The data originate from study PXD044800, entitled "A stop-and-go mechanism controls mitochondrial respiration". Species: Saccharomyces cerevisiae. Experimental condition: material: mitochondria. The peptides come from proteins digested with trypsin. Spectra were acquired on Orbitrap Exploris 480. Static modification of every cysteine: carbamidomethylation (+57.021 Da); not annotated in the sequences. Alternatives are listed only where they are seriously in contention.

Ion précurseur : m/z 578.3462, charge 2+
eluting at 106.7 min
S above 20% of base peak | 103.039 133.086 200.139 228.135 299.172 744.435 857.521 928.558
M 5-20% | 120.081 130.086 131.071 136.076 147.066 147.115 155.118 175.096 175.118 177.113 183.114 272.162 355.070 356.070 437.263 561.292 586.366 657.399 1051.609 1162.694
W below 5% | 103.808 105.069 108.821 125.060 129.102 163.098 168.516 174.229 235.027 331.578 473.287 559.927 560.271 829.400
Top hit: NIALSALQIGR
ID confidence: almost certain, 99%
Next best: none close
Molecular formula: C50H90N16O15 | Precursor error: +0.6 ppm | Backbone bonds with an ion: 7 of 10 | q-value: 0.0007 | From protein: Cytochrome B pre-mRNA-processing protein 1 (CBP1, P07252) | Measured neutral mass: 1154.678 Da | Order taken from the database: N1-I2, Q8-G10
Assigned peaks:
928.558	y9
200.139	a2
744.435	y7
857.521	y8
228.135	b2
299.172	b3
657.399	y6
586.366	y5
272.162	int(ALS)
175.118	y1
473.287	y4